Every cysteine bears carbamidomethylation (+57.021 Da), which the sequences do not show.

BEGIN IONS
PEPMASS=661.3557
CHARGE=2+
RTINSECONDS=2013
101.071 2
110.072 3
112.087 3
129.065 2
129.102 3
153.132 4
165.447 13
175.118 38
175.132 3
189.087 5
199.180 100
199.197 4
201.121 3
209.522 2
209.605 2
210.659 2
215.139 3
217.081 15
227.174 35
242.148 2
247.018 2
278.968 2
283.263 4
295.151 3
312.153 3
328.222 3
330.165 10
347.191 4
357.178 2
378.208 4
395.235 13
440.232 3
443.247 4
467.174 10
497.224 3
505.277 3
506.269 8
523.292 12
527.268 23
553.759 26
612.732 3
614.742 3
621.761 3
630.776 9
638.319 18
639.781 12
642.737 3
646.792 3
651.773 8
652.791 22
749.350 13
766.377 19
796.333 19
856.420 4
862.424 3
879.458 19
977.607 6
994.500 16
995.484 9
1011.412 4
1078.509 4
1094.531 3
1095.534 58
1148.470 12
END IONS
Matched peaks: imm(Q) = 101.071, y1 = 153.132, TD-CO internal = 189.087, a2 = 199.180, IT internal = 215.139, TD internal = 217.081, b2 = 227.174, LQ internal = 242.148, ITD-H2O internal = 312.153, b3 = 328.222, ITD internal = 330.165, DLQ internal = 357.178, y3-NH3 = 378.208, y3 = 395.235, y7++ = 440.232, b4 = 443.247, y4-H2O = 505.277, y4-NH3 = 506.269, y4 = 523.292, y5 = 638.319, y6-NH3 = 749.350, y6 = 766.377, y7-NH3 = 862.424, y7 = 879.458, y9-NH3 = 1078.509, y9 = 1095.534
Top hit: LITDLQDQNQK[+6.0201] [0.99]
Modified residues: a heavy SILAC label on K11
Protein match: Kinesin-1 heavy chain (Kif5b, Q61768)
Position in protein: 729-739
Protein's organism: Mus musculus

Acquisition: This one is from Mus musculus. The sample: medium: heavy lysine (13C6-lysine) diet. Proteins were digested with trypsin. Spectra were acquired by HCD fragmentation; the instrument was Q Exactive.